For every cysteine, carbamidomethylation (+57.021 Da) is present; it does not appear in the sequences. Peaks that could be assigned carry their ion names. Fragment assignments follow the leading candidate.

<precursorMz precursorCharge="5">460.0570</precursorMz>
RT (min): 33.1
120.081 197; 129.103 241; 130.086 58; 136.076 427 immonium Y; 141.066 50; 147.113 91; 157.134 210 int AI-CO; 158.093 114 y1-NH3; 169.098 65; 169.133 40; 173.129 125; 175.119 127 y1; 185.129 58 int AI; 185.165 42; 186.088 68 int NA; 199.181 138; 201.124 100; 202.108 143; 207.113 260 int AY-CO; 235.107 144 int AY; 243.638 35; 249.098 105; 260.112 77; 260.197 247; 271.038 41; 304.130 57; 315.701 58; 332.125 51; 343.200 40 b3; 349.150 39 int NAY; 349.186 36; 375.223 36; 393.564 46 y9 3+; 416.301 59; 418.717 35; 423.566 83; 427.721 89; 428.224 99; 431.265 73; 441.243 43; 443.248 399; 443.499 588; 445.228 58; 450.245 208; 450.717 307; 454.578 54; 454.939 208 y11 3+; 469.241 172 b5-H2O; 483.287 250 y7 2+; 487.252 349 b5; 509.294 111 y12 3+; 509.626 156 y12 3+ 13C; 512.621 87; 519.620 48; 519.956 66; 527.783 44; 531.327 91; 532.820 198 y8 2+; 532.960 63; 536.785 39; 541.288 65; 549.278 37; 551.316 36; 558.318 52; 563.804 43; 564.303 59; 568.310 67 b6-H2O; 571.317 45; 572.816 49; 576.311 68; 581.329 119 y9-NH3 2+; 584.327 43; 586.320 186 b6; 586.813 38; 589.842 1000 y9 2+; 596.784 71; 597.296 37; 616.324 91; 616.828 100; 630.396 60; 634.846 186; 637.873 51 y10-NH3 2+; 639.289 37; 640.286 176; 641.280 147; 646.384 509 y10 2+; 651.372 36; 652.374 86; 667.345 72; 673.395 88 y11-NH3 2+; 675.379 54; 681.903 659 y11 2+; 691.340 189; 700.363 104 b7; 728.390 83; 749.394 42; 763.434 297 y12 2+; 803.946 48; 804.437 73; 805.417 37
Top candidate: KVDGSVNAYAINVSQKRKYR (confidence 99%)
Elemental formula: C100H166N32O30 | Calculated monoisotopic mass: 2295.2448 Da | Mass error: +1.7 ppm | Intensity explained: 47% | Source protein: U4/U6.U5 small nuclear ribonucleoprotein 27 kDa protein (SNRNP27, Q8WVK2) | Residues: 119-138 | Neutral mass: 2295.249 Da

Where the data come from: Organism(s): Homo sapiens. Proteins were digested with trypsin. Fragmentation by HCD.